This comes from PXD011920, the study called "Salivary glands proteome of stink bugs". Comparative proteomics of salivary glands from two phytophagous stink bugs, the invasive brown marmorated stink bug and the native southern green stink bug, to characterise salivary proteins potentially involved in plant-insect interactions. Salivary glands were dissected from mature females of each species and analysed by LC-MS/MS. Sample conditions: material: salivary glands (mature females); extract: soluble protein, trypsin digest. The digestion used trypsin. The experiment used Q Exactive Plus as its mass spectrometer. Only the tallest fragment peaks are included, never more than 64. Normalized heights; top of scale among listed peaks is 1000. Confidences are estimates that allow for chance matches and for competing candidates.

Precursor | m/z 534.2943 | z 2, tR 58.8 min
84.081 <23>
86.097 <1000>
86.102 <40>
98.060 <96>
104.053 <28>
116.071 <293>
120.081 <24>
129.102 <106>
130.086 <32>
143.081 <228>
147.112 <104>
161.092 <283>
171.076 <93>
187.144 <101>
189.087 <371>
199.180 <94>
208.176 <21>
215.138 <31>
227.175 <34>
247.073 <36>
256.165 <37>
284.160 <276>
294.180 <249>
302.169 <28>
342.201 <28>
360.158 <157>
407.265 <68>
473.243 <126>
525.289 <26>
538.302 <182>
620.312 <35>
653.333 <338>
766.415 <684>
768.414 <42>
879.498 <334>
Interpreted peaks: 147.112 is y1, 294.180 is y2, 407.265 is y3, 538.302 is y4, 653.333 is y5, 766.415 is y6, 879.498 is y7, 189.087 is b2, 302.169 is b3, 129.102 is y1-H2O, 130.086 is y1-NH3, 171.076 is b2-H2O, 284.160 is b3-H2O, 161.092 is a2, 525.289 is prec-H2O^2, 187.144 is int. TL-CO, 199.180 is int. LL-CO, 215.138 is int. TL, 227.175 is int. LL, 247.073 is int. DM, 342.201 is int. LLD, 360.158 is int. LDM, 473.243 is int. LLDM, 84.081 is Imm-K-NH3, 86.097 is Imm-L/I, 104.053 is Imm-M, 120.081 is Imm-F
What it could be:
* STLLDMLFK [confident]
Backbone bonds with an ion: 7 of 8
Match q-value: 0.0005
Neutral mass: 1066.574 Da
Order not fixed by the main ion series: S1-T2